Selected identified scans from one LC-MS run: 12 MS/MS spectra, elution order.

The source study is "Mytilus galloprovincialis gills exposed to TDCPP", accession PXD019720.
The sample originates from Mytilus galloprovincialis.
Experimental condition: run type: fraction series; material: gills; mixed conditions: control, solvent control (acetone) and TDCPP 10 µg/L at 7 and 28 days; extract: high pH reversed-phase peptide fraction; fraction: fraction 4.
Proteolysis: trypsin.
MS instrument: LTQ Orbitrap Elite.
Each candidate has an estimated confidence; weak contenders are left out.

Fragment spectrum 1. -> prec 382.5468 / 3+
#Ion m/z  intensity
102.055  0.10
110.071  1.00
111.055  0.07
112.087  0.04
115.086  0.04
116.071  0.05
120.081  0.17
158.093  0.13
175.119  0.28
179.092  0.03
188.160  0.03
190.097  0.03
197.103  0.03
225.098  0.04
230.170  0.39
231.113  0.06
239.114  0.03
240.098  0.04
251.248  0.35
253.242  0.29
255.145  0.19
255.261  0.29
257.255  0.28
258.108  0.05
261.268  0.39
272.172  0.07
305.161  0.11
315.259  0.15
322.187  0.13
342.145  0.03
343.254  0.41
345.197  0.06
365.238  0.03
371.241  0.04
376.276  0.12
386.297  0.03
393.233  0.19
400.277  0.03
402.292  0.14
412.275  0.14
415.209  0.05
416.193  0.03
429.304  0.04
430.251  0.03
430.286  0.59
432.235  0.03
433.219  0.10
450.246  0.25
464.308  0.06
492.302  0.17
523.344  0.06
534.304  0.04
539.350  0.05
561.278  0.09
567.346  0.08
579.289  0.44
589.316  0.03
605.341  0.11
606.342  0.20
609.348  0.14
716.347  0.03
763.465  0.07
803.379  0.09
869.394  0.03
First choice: [TMT6plex]-LSHEQFR, probability 0.99
Peak annotations: 175.119 = y1, 322.187 = y2, 450.246 = y3, 579.289 = y4, 716.347 = y5, 803.379 = y6, 343.254 = b1, 430.286 = b2, 567.346 = b3, 158.093 = y1-NH3, 305.161 = y2-NH3, 432.235 = y3-H2O, 433.219 = y3-NH3, 561.278 = y4-H2O, 412.275 = b2-H2O, 315.259 = a1, 402.292 = a2, 539.350 = a3, 197.103 = int(SH-CO), 225.098 = int(SH), 240.098 = int(EQ-H2O), 258.108 = int(EQ), 102.055 = Imm-E, 110.071 = Imm-H, 112.087 = Imm-R-NH3, 120.081 = Imm-F, 230.170 = whole tag

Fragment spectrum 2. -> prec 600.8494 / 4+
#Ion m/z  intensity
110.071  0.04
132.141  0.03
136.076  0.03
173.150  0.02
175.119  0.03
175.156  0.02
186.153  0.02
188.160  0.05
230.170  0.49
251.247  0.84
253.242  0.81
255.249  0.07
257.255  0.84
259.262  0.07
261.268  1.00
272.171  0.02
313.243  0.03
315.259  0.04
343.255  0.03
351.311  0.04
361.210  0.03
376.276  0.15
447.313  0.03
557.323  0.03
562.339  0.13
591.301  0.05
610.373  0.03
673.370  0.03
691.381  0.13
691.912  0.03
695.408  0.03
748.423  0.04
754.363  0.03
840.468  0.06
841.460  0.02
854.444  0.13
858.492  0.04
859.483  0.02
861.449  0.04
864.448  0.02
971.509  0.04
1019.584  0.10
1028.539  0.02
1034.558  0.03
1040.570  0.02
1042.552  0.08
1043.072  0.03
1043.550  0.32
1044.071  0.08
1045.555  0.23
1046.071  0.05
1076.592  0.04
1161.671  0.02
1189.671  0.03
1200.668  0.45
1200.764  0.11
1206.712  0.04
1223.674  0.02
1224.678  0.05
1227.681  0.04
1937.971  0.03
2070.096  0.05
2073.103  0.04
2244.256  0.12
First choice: [TMT6plex]-K[TMT6plex]ESTDGLK[TMT6plex]YEGEK[TMT6plex], probability 0.90
Peak annotations: 376.276 = y1, 562.339 = y3, 691.381 = y4, 854.444 = y5, 1019.584 = b5, 1076.592 = b6, 1189.671 = b7, 673.370 = y4-H2O, 136.076 = Imm-Y, 230.170 = whole tag

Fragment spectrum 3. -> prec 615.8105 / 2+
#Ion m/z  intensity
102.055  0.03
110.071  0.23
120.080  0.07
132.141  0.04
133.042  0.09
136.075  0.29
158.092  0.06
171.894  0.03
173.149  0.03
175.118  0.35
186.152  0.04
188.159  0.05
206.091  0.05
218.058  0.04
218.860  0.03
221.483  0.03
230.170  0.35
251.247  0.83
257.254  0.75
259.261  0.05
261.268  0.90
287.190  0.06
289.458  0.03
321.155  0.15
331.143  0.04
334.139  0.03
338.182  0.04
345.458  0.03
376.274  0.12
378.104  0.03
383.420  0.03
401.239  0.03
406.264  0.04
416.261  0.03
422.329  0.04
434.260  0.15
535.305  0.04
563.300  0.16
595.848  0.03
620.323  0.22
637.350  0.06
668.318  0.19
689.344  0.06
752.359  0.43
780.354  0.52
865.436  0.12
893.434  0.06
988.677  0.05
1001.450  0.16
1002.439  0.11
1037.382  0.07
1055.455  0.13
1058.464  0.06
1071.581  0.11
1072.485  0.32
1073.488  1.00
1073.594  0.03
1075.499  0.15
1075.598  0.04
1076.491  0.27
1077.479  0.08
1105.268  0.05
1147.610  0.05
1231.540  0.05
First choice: [TMT6plex]-GFEGC[Carbamidomethyl]IYR, probability 0.99
Peak annotations: 175.118 = y1, 338.182 = y2, 668.318 = y5, 287.190 = b1, 434.260 = b2, 563.300 = b3, 620.323 = b4, 780.354 = b5, 893.434 = b6, 158.092 = y1-NH3, 321.155 = y2-NH3, 406.264 = a2, 535.305 = a3, 752.359 = a5, 865.436 = a6, 331.143 = int(GC[Carbamidomethyl]I), 334.139 = int(FEG), 102.055 = Imm-E, 120.080 = Imm-F, 133.042 = Imm-C(cam), 136.075 = Imm-Y, 230.170 = whole tag

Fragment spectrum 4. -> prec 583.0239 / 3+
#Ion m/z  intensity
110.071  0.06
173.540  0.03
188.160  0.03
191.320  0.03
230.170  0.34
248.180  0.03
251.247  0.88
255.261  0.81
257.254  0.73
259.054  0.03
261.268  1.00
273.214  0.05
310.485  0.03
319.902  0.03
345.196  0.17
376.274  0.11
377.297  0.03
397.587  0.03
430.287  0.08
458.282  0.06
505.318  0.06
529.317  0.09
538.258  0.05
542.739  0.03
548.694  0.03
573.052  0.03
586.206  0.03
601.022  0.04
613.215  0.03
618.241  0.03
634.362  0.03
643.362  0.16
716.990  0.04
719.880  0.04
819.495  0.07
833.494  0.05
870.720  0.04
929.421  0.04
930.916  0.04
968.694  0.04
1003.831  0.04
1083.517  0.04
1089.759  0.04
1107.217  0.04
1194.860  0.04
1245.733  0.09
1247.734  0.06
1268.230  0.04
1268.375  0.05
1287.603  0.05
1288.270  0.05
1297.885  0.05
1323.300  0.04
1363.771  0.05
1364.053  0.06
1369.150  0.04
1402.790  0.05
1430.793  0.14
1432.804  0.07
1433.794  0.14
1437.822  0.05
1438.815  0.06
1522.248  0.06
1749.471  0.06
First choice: [TMT6plex]-DLANIK[TMT6plex]EEK[TMT6plex], probability 0.90
Peak annotations: 376.274 = y1, 505.318 = y2, 634.362 = y3, 345.196 = b1, 458.282 = b2, 529.317 = b3, 643.362 = b4, 430.287 = a2, 230.170 = whole tag

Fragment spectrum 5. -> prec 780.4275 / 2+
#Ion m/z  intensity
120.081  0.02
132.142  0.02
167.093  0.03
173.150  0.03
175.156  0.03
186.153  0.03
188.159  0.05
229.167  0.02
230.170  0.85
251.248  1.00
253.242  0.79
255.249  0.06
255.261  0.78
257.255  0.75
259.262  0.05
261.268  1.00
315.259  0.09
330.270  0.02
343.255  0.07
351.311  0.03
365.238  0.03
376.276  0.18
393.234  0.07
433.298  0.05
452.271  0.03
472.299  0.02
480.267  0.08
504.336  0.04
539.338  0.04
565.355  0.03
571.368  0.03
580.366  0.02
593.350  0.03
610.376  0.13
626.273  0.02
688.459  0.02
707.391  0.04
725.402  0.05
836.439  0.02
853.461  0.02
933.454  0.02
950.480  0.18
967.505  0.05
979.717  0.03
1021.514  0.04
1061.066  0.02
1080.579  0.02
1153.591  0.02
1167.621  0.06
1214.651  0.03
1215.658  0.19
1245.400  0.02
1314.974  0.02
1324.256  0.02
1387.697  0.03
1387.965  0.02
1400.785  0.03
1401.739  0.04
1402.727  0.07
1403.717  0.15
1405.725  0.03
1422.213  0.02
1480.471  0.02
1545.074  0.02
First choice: [TMT6plex]-YSLNQDAYK[TMT6plex], probability 0.90
Peak annotations: 376.276 = y1, 539.338 = y2, 610.376 = y3, 725.402 = y4, 853.461 = y5, 967.505 = y6, 1080.579 = y7, 1167.621 = y8, 393.234 = b1, 480.267 = b2, 593.350 = b3, 707.391 = b4, 950.480 = b6, 1021.514 = b7, 836.439 = y5-NH3, 933.454 = b6-NH3, 365.238 = a1, 452.271 = a2, 565.355 = a3, 230.170 = whole tag

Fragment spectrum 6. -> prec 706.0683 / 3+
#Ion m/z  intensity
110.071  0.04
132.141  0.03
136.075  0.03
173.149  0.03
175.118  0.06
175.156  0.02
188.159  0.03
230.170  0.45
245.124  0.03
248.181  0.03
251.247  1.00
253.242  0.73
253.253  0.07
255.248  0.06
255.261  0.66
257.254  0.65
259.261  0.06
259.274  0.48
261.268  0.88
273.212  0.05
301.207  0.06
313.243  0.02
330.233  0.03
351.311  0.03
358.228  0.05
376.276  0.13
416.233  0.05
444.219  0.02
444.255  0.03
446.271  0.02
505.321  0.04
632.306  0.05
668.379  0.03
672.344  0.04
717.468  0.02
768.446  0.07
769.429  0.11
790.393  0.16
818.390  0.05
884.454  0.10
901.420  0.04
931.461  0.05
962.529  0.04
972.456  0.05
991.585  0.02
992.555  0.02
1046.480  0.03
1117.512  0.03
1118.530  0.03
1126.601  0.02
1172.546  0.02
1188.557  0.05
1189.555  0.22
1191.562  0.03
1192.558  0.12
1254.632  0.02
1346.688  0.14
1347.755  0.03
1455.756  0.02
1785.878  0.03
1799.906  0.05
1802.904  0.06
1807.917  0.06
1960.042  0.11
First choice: [TMT6plex]-QFK[TMT6plex]EQIDTYEK[TMT6plex], probability 0.90
Peak annotations: 376.276 = y1, 505.321 = y2, 668.379 = y3, 769.429 = y4, 884.454 = y5, 1254.632 = y8, 358.228 = b1, 991.585 = b4, 1347.755 = b7, 330.233 = a1, 136.075 = Imm-Y, 230.170 = whole tag

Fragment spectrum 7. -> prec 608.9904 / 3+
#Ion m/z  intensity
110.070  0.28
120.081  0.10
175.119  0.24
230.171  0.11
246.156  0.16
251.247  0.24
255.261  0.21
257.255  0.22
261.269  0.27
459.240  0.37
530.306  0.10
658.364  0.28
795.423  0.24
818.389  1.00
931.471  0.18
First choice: [TMT6plex]-DNPFDLVHQQVQR, probability 0.99
Peak annotations: 175.119 = y1, 530.306 = y4, 658.364 = y5, 795.423 = y6, 459.240 = b2, 818.389 = b5, 931.471 = b6, 110.070 = Imm-H, 120.081 = Imm-F, 230.171 = whole tag

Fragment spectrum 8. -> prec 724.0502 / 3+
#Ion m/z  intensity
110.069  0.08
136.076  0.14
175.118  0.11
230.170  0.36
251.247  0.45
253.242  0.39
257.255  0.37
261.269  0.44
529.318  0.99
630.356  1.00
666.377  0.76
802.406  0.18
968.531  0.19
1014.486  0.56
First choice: [TMT6plex]-AVEHLYTIPDGDPTGSLR, probability 0.90
Peak annotations: 175.118 = y1, 630.356 = y6, 802.406 = y8, 1014.486 = y10, 529.318 = b3, 666.377 = b4, 136.076 = Imm-Y, 230.170 = whole tag

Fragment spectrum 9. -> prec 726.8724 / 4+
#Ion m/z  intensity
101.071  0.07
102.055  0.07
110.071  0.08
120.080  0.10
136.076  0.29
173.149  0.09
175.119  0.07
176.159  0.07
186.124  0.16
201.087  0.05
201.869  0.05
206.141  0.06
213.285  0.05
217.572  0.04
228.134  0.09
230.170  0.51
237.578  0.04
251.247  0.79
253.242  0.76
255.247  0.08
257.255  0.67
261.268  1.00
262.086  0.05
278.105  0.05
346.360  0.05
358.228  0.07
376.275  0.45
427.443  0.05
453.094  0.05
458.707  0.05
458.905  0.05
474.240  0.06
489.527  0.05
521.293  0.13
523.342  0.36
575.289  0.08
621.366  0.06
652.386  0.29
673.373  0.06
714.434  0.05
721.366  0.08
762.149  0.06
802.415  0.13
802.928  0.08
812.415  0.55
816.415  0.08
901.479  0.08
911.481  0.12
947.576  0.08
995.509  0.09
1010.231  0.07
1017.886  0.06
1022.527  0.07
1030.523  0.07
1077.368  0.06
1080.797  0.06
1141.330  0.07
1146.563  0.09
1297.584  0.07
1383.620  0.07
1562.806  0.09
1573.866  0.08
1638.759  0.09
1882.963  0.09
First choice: [TMT6plex]-EDTQENK[TMT6plex]DNVYAQVC[Carbamidomethyl]EFK[TMT6plex], probability 0.90
Peak annotations: 376.275 = y1, 523.342 = y2, 652.386 = y3, 812.415 = y4, 911.481 = y5, 474.240 = b2, 575.289 = b3, 816.415 = b10++, 1022.527 = y6-NH3, 101.071 = Imm-Q, 102.055 = Imm-E, 120.080 = Imm-F, 136.076 = Imm-Y, 230.170 = whole tag

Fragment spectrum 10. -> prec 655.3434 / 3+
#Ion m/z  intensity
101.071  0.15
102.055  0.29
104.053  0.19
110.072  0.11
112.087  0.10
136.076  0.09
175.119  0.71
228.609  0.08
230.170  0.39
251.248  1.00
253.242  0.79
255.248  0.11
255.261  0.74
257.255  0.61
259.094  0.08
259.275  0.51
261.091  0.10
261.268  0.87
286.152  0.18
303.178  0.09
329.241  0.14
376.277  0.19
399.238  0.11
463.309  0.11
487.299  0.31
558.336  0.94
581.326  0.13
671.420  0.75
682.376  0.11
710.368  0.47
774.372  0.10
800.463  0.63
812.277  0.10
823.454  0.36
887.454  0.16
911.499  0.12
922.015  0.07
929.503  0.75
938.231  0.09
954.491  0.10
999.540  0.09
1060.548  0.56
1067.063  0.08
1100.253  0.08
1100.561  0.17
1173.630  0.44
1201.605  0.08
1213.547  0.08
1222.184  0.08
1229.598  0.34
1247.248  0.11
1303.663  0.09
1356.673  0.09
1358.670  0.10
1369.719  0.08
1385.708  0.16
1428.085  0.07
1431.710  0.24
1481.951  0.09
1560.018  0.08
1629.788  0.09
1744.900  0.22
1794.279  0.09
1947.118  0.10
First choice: [TMT6plex]-M[Oxidation]REELMEELAALQR, probability 0.99
Peak annotations: 175.119 = y1, 303.178 = y2, 487.299 = y4, 558.336 = y5, 671.420 = y6, 800.463 = y7, 929.503 = y8, 1060.548 = y9, 1173.630 = y10, 1431.710 = y12, 286.152 = y2-NH3, 399.238 = y3-NH3, 911.499 = y8-H2O, 774.372 = b4-NH3, 887.454 = b5-NH3, 1100.561 = b7-CH4SO, 1229.598 = b8-CH4SO, 101.071 = Imm-Q, 102.055 = Imm-E, 104.053 = Imm-M, 112.087 = Imm-R-NH3, 230.170 = whole tag

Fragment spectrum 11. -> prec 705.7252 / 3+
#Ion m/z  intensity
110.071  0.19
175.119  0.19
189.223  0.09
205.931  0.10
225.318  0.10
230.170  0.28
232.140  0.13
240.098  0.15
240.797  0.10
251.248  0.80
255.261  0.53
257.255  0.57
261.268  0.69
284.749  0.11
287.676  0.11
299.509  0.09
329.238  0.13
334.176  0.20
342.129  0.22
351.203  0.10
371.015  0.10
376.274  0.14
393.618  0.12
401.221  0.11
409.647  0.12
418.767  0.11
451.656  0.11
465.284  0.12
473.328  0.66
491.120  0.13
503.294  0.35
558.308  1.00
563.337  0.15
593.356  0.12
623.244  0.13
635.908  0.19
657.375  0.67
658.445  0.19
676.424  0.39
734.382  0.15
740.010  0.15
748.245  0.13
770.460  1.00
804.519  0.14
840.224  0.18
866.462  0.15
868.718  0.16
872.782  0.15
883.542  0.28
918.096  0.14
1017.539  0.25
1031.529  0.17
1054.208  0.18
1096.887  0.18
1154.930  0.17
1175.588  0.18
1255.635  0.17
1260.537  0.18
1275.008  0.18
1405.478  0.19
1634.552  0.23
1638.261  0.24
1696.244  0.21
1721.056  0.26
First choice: [TMT6plex]-VNDVILTTGVQQDTGLGR, probability 0.90
Peak annotations: 175.119 = y1, 232.140 = y2, 503.294 = y5, 329.238 = b1, 558.308 = b3, 657.375 = b4, 770.460 = b5, 883.542 = b6, 230.170 = whole tag

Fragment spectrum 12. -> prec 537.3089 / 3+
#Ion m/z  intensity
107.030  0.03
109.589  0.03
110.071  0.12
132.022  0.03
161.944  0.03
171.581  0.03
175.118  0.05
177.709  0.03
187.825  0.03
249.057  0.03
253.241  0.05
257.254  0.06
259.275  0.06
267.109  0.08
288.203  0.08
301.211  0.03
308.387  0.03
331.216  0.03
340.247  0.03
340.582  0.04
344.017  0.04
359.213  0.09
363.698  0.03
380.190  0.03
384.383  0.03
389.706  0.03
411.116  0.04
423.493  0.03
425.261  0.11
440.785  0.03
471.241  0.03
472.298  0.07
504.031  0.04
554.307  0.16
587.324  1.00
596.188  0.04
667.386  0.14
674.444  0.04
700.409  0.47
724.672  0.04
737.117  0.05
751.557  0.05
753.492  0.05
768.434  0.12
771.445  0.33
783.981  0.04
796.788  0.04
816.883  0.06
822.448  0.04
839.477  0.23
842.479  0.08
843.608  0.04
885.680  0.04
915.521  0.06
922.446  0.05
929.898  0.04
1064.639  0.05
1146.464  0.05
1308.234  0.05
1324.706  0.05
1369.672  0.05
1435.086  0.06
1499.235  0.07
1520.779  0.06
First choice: [TMT6plex]-EIDIAATLEHIR, probability 0.99
Peak annotations: 175.118 = y1, 288.203 = y2, 425.261 = y3, 554.307 = y4, 667.386 = y5, 768.434 = y6, 839.477 = y7, 359.213 = b1, 472.298 = b2, 587.324 = b3, 700.409 = b4, 771.445 = b5, 842.479 = b6, 822.448 = y7-NH3, 331.216 = a1, 267.109 = int(EH), 380.190 = int(LEH), 110.071 = Imm-H